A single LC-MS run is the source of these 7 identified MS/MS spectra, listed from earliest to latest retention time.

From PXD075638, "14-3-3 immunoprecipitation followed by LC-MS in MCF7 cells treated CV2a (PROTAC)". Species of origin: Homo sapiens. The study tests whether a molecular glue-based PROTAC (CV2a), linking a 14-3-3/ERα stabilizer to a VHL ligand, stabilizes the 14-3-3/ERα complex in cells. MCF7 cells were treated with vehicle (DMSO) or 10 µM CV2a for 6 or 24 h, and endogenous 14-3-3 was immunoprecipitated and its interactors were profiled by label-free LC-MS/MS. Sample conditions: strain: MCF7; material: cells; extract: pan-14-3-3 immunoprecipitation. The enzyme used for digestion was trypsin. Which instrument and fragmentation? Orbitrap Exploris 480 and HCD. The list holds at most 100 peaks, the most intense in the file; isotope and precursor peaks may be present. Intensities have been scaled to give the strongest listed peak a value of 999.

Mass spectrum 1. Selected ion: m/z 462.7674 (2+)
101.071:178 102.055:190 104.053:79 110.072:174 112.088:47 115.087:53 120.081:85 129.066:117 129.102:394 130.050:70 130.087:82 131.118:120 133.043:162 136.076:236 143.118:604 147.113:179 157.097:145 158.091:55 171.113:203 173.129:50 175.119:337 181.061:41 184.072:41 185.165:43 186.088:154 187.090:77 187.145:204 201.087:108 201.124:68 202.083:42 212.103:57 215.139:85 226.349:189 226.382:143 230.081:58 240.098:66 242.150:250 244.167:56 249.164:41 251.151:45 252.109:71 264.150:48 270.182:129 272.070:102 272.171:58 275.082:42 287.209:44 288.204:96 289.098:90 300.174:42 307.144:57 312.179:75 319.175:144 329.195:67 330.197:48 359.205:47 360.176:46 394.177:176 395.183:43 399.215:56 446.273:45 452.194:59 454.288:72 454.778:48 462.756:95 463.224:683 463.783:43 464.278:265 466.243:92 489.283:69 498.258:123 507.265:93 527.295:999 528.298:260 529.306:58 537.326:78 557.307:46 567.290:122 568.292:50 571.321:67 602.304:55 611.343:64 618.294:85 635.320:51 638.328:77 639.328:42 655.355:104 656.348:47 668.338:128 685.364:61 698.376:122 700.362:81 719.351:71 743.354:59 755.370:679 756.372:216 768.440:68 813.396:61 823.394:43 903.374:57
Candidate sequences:
* GVLQPAPSR, high
Mods: none; Precursor mass error: +1.5 ppm; Explained intensity: 25%; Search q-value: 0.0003; Source protein: Microtubule-associated serine/threonine-protein kinase 2 (MAST2, Q6P0Q8); Location: 1468-1476
Peak assignments:
101.071 Imm-Q
112.088 Imm-R-NH3
129.102 a2
157.097 b2
158.091 y1-NH3
175.119 y1
264.150 y5++
270.182 b3
319.175 y6-H2O++
359.205 y3
527.295 y5
528.298 y5 13C
529.306 y5 13C2
638.328 y6-NH3
639.328 y6-NH3 13C
655.355 y6
768.440 y7

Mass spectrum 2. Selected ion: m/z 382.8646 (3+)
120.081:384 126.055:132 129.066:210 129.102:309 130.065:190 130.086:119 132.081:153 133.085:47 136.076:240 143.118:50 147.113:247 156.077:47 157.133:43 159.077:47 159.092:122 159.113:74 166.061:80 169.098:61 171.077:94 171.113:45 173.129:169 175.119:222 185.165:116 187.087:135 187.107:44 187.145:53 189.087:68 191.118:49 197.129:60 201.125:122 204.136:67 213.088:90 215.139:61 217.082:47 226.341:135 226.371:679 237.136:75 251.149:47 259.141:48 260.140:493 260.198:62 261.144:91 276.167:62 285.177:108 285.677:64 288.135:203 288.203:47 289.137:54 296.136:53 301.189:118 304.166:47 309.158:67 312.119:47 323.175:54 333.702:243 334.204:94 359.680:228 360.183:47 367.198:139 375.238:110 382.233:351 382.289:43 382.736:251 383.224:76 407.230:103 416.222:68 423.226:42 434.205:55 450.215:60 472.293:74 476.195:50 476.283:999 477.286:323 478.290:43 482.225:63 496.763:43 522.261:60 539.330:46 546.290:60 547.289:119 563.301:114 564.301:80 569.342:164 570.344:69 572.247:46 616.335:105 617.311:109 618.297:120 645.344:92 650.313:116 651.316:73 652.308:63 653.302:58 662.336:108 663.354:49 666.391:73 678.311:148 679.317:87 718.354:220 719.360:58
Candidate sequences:
* ESVITGHFEK, high
Mods: none; Precursor mass error: +0.2 ppm; Explained intensity: 16%; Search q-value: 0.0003; Source protein: Serine/threonine-protein kinase LMTK2 (LMTK2, Q8IWU2); Location: 678-687
Peak assignments:
120.081 Imm-F
129.102 y1-H2O
130.086 y1-NH3
147.113 y1
189.087 a2
217.082 b2
309.158 y5++
359.680 y6++
360.183 y6++ 13C
416.222 y7++
423.226 y3
617.311 y5
718.354 y6
719.360 y6 13C

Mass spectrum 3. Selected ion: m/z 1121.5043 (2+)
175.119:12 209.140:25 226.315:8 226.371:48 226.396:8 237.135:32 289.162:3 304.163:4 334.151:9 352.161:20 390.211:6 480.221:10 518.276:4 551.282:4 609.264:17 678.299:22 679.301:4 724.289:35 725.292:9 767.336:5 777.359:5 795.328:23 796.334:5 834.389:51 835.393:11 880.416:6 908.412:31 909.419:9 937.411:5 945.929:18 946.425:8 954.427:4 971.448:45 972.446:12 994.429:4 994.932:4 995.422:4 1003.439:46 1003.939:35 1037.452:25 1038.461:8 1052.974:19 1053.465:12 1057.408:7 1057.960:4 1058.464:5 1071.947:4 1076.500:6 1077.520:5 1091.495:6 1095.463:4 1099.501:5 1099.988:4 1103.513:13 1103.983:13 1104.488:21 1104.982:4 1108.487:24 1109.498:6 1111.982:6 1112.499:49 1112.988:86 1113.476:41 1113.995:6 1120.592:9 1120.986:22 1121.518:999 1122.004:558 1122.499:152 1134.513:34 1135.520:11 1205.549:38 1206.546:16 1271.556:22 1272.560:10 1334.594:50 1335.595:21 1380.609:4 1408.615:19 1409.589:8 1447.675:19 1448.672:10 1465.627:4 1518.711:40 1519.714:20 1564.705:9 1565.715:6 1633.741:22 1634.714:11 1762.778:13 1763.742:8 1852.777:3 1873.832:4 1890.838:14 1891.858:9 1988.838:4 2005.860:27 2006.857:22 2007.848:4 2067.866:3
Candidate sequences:
* HVDQEDAIEAYHGVC[Carbamidomethyl]QTNR, high
Mods: carbamidomethylation on C15; Precursor mass error: +3.2 ppm; Explained intensity: 37%; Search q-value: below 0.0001; Source protein: Isoform 2 of Unconventional myosin-Vb (MYO5B, Q9ULV0-2); Location: 438-456
Peak assignments:
175.119 y1
209.140 a2
237.135 b2
289.162 y2
334.151 b3-H2O
352.161 b3
390.211 y3
480.221 b4
609.264 b5
678.299 y5
679.301 y5 13C
724.289 b6
725.292 b6 13C
767.336 a7
795.328 b7
796.334 b7 13C
834.389 y7
835.393 y7 13C
880.416 a8
908.412 b8
909.419 b8 13C
937.411 y16-NH3++
945.929 y16++
946.425 y16++ 13C
954.427 y8-NH3
971.448 y8
972.446 y8 13C
994.429 y17-H2O++
994.932 y17-H2O++ 13C
1003.439 y17++
1003.939 y17++ 13C
1037.452 b9
1038.461 b9 13C
1052.974 y18++
1108.487 b10
1109.498 b10 13C
1112.499 prec-H2O++
1112.988 prec-NH3++
1134.513 y9
1135.520 y9 13C
1205.549 y10
1206.546 y10 13C
1271.556 b11
1272.560 b11 13C
1334.594 y11
1335.595 y11 13C
1408.615 b12
1447.675 y12
1448.672 y12 13C
1465.627 b13
1518.711 y13
1519.714 y13 13C
1564.705 b14
1565.715 b14 13C
1633.741 y14
1762.778 y15
1890.838 y16
1988.838 y17-NH3
2005.860 y17
2006.857 y17 13C
2007.848 y17 13C2

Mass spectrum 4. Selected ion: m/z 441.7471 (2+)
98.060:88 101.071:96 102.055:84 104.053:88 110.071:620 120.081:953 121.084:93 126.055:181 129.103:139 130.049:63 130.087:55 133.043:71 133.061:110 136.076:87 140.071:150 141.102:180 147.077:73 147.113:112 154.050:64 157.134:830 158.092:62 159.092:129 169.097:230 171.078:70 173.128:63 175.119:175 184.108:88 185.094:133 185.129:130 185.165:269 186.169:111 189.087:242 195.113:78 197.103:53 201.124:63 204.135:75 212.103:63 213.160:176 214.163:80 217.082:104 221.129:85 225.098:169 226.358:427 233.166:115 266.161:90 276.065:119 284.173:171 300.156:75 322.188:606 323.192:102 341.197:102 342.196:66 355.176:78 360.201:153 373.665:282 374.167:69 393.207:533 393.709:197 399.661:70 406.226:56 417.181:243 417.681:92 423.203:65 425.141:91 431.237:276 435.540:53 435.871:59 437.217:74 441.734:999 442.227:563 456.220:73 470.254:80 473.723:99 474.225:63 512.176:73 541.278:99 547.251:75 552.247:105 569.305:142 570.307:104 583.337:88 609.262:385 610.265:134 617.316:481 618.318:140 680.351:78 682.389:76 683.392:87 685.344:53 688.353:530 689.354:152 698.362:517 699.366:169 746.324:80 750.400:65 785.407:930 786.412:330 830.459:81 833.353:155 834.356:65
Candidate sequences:
* AIDLWHK, high
Mods: none; Precursor mass error: +4.2 ppm; Explained intensity: 18%; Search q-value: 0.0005; Source protein: TBC1 domain family member 7 (TBC1D7, Q9P0N9); Location: 278-284
Peak assignments:
110.071 Imm-H
129.103 y1-H2O
130.087 y1-NH3
147.113 y1
157.134 a2
159.092 Imm-W
185.129 b2
266.161 y2-H2O
284.173 y2
300.156 b3
406.226 y6++
470.254 y3
583.337 y4
680.351 y5-H2O
698.362 y5
699.366 y5 13C
Likely co-fragmented peptide: QTFLSHGDDFR, 3+, precursor 441.54. Ions: y1 175.119, y2 322.188, y3 437.217, y5 609.262, y6 746.324, y7 833.353

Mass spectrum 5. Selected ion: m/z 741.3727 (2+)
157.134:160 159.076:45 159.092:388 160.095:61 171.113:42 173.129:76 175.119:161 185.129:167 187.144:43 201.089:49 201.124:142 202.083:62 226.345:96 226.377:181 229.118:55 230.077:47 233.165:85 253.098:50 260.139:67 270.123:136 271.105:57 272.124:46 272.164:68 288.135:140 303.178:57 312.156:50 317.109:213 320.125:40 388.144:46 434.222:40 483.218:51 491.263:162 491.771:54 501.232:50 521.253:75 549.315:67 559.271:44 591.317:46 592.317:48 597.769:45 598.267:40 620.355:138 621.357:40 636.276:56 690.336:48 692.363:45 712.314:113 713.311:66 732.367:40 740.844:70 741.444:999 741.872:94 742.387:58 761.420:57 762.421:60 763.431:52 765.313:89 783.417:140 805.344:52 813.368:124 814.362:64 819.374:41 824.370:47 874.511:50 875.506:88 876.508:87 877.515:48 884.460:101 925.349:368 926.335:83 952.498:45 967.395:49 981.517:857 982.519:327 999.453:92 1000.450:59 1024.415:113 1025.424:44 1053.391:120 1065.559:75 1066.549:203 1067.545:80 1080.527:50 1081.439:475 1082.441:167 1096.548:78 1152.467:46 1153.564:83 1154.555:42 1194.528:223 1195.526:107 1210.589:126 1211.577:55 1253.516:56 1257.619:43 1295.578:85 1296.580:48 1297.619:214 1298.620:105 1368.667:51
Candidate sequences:
* LASGGDPTYAFNIR, high
Mods: none; Precursor mass error: -0.1 ppm; Explained intensity: 32%; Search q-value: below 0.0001; Source protein: Probable E3 ubiquitin-protein ligase HECTD4 (HECTD4, Q9Y4D8); Location: 3625-3638
Peak assignments:
157.134 a2
175.119 y1
185.129 b2
202.083 internal-SGG
230.077 internal-GGD
272.164 b3
317.109 internal-SGGD
434.222 y7-NH3++
483.218 b6-H2O
491.263 y8++
501.232 b6
549.315 y4
620.355 y5
621.357 y5 13C
732.367 prec-H2O++
783.417 y6
884.460 y7
981.517 y8
982.519 y8 13C
1096.548 y9
1153.564 y10
1210.589 y11
1297.619 y12
1298.620 y12 13C
1368.667 y13

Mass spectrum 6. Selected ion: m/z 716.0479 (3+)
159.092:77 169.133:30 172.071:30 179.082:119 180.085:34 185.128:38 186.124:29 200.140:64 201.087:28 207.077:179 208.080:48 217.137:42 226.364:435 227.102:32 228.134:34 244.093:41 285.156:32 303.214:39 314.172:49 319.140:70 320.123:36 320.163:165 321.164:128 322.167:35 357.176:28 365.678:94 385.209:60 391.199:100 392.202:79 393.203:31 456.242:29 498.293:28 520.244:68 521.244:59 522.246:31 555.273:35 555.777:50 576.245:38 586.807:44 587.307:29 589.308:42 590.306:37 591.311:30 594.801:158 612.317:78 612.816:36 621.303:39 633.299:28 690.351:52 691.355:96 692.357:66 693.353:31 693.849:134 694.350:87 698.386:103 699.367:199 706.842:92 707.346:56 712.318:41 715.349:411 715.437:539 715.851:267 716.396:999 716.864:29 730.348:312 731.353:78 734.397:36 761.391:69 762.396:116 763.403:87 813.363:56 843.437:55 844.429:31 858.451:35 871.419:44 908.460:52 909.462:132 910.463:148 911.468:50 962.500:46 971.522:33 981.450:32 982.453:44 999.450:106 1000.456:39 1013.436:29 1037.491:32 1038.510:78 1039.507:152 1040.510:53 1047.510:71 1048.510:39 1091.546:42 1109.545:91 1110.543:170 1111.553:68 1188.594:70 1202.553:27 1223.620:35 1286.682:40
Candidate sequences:
* QDLPGIHVSAATLLPEQGGSR, fairly high
Mods: none; Precursor mass error: +1.9 ppm; Explained intensity: 9%; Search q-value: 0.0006; Source protein: Pleckstrin homology domain-containing family G member 2 (PLEKHG2, Q9H7P9); Location: 925-945
Peak assignments:
244.093 b2
357.176 b3
365.678 y7++
586.807 b12-H2O++
587.307 b12-H2O++ 13C
633.299 y6
730.348 y7
731.353 y7 13C
761.391 b7
843.437 y8
1286.682 y13
Likely co-fragmented peptide: IMPEDIIINC[Carbamidomethyl]SK, 2+, precursor 716.86. Ions: y5 621.303, y8 962.500, y9 1091.546, y10 1188.594

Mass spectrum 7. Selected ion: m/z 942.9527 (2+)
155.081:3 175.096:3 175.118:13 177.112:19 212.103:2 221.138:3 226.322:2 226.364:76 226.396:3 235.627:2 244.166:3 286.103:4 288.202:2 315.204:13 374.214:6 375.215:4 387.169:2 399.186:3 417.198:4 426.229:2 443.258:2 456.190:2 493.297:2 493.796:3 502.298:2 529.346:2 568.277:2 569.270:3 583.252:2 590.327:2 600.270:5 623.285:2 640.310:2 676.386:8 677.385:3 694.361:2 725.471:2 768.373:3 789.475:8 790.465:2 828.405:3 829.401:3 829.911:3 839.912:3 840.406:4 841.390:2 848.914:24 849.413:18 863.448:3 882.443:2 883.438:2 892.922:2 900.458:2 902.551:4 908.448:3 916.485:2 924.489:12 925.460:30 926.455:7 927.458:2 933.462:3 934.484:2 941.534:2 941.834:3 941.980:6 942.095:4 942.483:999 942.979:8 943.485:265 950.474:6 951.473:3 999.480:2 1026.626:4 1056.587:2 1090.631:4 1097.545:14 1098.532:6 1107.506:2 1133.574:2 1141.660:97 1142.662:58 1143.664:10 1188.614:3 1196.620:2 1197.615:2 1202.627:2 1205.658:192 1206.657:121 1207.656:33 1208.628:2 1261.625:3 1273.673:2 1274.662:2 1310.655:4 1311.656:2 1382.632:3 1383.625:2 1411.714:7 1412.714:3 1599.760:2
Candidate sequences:
* TSPGMTNVFSC[Carbamidomethyl]IFQPAK, fairly high
Mods: carbamidomethylation on C11; Precursor mass error: -0.1 ppm; Explained intensity: 5%; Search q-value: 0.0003; Source protein: Intermembrane lipid transfer protein VPS13D (VPS13D, Q5THJ4); Location: 2351-2367
Peak assignments:
315.204 y3
426.229 y4-NH3
443.258 y4
456.190 b5-H2O
590.327 y5
839.912 y15-H2O++
840.406 y15-NH3++
848.914 y15++
849.413 y15++ 13C
863.448 y7
933.462 y8-NH3
950.474 y8
951.473 y8 13C
1097.545 y9
1196.620 y10
1197.615 y10 13C
1310.655 y11
1311.656 y11 13C
1411.714 y12
1412.714 y12 13C
1599.760 y14